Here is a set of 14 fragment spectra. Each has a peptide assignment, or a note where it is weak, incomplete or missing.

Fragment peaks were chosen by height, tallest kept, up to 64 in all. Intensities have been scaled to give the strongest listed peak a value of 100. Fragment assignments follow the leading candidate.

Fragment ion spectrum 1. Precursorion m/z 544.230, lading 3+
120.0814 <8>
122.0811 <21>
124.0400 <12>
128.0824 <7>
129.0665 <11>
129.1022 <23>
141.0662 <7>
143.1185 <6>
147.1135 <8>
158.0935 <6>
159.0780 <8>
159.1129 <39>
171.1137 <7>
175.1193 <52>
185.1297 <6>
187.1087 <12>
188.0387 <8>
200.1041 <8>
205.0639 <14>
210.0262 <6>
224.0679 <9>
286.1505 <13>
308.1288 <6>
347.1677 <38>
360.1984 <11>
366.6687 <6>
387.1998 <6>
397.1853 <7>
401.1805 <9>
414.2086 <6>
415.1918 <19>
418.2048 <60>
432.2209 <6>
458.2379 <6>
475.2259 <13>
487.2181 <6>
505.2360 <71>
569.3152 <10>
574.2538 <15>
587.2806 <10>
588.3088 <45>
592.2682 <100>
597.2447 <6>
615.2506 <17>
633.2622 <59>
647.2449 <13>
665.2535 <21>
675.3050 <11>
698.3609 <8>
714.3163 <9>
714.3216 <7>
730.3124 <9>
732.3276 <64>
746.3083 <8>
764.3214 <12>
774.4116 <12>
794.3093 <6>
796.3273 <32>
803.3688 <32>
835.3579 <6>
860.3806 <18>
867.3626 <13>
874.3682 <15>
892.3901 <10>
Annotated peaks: no assignments
First choice: unidentified

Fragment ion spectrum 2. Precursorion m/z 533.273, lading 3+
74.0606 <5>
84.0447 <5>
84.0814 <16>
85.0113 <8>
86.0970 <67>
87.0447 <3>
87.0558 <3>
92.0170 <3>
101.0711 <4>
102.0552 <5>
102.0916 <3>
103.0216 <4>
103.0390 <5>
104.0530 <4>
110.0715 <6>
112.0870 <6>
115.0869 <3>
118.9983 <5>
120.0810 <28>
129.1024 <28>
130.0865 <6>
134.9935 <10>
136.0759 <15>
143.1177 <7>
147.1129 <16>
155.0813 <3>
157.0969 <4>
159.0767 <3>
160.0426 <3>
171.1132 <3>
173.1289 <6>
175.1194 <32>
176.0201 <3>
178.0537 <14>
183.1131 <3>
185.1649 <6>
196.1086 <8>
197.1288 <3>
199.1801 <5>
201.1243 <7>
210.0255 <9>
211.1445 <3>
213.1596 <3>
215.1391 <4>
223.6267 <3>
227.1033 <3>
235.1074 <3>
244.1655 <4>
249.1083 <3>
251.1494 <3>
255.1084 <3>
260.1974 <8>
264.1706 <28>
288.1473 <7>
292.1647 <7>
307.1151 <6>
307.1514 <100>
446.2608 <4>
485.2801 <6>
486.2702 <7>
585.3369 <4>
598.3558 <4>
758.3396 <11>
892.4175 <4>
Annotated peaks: no assignments
First choice: no confident match

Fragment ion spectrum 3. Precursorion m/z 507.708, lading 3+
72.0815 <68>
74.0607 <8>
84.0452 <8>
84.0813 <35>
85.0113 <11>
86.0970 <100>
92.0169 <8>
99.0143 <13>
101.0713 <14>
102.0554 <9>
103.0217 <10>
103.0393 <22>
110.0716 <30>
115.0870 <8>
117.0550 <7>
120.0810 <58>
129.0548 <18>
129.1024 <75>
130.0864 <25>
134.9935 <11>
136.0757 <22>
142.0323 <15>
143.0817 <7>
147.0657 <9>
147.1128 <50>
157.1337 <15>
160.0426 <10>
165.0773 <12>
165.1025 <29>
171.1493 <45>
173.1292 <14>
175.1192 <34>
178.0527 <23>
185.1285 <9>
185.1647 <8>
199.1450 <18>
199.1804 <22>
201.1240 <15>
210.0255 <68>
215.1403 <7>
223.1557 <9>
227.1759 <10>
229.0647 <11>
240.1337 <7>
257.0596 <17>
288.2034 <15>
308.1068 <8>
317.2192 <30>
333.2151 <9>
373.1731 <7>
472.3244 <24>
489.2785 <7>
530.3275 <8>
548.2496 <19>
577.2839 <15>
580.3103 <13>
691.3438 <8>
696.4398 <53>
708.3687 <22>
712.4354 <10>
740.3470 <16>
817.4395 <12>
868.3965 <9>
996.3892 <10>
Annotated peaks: no assignments
First choice: unidentified

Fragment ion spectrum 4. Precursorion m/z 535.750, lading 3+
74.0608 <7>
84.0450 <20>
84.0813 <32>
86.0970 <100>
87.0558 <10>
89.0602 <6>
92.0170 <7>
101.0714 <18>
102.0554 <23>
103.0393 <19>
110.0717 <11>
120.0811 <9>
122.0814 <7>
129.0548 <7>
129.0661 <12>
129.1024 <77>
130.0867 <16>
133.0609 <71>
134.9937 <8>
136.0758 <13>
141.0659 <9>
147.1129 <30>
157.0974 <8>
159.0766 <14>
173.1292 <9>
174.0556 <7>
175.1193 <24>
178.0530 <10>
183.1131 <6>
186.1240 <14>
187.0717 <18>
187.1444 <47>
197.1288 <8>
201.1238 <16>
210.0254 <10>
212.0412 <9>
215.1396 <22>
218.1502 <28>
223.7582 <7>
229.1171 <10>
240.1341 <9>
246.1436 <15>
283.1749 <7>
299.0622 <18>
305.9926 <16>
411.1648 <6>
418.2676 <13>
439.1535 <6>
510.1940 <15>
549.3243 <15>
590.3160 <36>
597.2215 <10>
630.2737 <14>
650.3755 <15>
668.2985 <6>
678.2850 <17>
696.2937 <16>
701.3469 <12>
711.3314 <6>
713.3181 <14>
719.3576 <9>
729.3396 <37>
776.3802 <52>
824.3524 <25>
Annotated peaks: no assignments
First choice: unassigned

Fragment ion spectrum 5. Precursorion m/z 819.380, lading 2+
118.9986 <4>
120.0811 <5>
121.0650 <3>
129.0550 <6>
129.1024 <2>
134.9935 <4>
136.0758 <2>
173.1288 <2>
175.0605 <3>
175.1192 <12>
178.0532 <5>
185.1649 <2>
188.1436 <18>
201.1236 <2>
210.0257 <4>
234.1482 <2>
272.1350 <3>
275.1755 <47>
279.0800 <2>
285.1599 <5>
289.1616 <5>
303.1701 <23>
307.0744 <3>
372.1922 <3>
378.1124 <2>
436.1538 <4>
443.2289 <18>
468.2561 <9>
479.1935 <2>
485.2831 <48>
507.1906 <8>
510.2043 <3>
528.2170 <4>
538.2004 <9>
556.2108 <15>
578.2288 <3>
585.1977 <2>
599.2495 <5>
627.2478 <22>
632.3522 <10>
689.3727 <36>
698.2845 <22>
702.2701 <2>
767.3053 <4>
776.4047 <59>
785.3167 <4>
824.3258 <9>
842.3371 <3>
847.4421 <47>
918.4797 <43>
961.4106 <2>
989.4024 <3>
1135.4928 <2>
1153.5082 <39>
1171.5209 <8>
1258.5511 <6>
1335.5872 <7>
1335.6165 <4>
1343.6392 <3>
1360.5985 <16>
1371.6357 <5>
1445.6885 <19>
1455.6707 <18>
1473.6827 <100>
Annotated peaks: no assignments
First choice: no reliable match

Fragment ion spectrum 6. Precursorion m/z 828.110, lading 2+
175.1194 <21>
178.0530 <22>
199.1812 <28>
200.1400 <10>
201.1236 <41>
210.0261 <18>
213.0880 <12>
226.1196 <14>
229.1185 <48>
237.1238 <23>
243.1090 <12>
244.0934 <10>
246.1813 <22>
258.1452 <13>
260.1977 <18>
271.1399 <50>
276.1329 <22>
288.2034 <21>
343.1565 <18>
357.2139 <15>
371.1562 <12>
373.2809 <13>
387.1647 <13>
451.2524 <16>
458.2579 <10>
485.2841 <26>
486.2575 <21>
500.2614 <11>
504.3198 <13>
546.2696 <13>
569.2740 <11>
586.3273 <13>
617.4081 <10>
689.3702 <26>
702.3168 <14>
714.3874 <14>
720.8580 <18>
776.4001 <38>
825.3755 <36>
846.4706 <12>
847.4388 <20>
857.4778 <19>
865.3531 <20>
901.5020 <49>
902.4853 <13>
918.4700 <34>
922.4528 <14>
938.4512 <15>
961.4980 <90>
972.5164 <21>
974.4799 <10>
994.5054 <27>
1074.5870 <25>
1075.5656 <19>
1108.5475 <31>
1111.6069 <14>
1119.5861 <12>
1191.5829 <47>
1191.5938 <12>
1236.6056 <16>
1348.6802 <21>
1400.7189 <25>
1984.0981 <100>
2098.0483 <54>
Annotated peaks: no assignments
First choice: no reliable match

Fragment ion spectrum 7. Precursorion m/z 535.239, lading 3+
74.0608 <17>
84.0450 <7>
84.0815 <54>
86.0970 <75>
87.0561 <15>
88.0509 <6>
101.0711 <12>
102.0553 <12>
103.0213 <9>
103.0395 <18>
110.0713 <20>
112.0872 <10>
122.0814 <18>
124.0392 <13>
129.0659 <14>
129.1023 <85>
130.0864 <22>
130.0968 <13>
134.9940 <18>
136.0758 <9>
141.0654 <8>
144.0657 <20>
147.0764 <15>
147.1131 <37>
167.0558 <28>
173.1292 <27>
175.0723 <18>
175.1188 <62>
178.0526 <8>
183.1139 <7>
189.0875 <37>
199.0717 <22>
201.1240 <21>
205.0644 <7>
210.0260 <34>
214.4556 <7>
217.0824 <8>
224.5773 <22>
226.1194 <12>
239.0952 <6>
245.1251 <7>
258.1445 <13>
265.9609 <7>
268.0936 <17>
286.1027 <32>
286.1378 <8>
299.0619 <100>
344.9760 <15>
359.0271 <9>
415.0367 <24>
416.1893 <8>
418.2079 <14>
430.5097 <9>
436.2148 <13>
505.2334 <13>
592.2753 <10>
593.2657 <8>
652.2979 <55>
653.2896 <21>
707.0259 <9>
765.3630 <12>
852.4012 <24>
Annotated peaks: no assignments
First choice: unidentified

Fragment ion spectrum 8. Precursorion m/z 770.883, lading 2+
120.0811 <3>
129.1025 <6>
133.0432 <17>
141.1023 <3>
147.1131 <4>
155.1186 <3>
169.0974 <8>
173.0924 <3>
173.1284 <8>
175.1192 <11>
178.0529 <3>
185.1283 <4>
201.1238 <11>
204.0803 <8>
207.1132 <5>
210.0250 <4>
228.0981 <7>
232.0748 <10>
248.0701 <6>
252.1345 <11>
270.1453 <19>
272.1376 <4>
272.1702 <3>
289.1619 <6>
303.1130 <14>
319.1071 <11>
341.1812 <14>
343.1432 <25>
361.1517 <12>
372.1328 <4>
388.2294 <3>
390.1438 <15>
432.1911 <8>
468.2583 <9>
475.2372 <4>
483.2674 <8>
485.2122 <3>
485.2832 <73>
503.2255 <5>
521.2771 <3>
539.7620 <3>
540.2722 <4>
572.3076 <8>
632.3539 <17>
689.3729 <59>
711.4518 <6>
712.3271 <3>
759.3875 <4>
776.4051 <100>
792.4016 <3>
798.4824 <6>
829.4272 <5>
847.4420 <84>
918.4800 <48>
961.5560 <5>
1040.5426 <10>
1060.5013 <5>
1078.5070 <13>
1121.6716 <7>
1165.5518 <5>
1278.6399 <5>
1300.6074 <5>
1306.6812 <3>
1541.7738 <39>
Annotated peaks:
* 175.1192 = y1 +R
* 272.1702 = y2 +P
* 711.4518 = y6
* 798.4824 = y7 +S
* 961.5560 = y8 +Y
* 1306.6812 = y11 +SEE
* 207.1132 = a2
* 120.0811 = imm F
First choice: SFSEEYSPTIKPR
ID confidence: very low
Also possible: n/a

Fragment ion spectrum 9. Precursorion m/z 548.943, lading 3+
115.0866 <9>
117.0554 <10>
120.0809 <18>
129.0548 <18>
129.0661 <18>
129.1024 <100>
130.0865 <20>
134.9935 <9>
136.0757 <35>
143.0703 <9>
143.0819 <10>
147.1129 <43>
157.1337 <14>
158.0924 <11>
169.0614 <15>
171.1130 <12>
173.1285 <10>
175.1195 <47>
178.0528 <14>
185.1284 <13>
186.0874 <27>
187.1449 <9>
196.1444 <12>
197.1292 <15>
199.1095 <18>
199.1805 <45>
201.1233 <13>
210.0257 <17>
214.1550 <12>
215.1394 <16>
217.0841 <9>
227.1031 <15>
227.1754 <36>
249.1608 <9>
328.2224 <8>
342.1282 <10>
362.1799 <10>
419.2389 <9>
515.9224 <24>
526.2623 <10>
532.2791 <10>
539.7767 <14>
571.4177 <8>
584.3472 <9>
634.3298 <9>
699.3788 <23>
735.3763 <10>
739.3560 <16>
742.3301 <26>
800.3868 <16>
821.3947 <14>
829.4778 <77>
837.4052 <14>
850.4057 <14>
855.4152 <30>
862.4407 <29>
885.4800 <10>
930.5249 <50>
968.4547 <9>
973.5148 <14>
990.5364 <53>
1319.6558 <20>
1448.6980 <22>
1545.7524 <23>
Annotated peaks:
* 147.1129 = y1 +K
* 800.3868 = y7
* 1319.6558 = y11
* 1448.6980 = y12 +E
* 1545.7524 = y13 +P
* 515.9224 = y13+++
* 197.1292 = b2 +VP
* 129.1024 = y1-H2O
* 130.0865 = y1-NH3
* 526.2623 = b9-H2O++
* 136.0757 = imm Y
First choice: VPEDIYKSHLDNSK
ID confidence: low
Also possible: n/a

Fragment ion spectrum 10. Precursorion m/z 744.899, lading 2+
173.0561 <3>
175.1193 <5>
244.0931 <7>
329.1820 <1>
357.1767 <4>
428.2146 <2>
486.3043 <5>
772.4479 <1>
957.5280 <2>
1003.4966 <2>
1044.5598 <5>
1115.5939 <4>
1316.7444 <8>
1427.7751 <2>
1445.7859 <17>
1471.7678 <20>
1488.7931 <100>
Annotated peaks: no assignments
First choice: no peptide assigned

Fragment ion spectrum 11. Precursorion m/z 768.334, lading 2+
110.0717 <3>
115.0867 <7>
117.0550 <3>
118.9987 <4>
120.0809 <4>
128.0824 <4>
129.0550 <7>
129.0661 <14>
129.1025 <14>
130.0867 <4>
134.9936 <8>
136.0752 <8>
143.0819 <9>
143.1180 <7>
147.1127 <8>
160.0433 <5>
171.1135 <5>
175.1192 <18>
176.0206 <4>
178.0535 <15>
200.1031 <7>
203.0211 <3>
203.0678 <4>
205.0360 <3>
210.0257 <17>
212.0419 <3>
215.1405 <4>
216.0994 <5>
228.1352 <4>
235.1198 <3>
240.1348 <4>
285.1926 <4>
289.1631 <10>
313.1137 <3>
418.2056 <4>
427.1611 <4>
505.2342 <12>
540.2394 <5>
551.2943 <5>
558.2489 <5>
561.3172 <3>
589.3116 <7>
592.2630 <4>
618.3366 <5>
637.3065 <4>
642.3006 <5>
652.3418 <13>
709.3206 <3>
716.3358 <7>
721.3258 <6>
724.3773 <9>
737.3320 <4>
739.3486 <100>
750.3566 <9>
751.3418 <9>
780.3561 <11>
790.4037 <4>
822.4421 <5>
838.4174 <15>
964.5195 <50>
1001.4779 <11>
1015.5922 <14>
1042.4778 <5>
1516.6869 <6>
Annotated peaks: no assignments
First choice: not identified

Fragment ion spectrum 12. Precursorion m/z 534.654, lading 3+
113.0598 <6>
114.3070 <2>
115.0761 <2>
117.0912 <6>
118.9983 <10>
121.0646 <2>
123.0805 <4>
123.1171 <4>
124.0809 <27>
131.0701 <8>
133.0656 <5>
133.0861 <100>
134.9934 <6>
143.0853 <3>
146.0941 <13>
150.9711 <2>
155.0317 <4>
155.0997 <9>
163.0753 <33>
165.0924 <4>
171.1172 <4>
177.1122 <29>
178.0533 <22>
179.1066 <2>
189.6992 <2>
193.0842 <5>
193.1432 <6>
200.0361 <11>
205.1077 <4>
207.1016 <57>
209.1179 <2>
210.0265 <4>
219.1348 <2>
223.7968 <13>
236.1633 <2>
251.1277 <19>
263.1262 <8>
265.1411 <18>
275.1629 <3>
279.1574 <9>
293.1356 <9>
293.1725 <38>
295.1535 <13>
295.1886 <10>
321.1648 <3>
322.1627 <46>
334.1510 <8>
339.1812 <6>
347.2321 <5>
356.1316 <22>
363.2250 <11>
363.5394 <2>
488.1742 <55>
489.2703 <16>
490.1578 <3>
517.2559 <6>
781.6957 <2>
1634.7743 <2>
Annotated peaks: no assignments
First choice: unassigned

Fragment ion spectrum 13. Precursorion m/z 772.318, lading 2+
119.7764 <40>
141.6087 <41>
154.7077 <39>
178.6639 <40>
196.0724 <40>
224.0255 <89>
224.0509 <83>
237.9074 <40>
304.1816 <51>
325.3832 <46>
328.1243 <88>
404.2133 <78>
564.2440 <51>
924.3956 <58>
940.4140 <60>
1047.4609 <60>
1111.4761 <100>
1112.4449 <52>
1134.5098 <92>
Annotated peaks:
* 1112.4449 = y9
First choice: ATMQNSM[+15.9949]DVNC[+57.0215]TR
ID confidence: low
Also possible: n/a

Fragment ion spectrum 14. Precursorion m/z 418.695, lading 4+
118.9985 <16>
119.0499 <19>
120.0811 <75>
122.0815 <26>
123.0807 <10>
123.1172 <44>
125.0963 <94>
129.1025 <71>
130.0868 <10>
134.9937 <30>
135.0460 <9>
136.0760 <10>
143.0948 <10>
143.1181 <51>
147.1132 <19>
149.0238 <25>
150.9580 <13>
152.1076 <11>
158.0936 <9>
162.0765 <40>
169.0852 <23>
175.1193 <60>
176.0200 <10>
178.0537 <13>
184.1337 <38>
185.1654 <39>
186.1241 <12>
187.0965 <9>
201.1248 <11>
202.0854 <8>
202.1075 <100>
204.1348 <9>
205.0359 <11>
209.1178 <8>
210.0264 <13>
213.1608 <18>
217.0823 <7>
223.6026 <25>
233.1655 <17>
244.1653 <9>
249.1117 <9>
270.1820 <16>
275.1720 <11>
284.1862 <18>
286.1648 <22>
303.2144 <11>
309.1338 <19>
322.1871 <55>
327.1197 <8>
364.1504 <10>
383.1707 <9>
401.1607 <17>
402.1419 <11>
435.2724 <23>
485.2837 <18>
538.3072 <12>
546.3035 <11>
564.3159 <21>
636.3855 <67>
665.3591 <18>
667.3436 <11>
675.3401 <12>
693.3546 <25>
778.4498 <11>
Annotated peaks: no assignments
First choice: not identified

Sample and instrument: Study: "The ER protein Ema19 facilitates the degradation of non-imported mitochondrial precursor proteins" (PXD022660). Organisms in this study: Chlamydomonas reinhardtii and Saccharomyces cerevisiae. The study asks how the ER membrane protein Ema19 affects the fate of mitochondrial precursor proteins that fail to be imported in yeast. Proteins were cut into peptides with trypsin. Instrument: Q Exactive HF. Charge deconvolution was applied to those fragments whose charge was readable.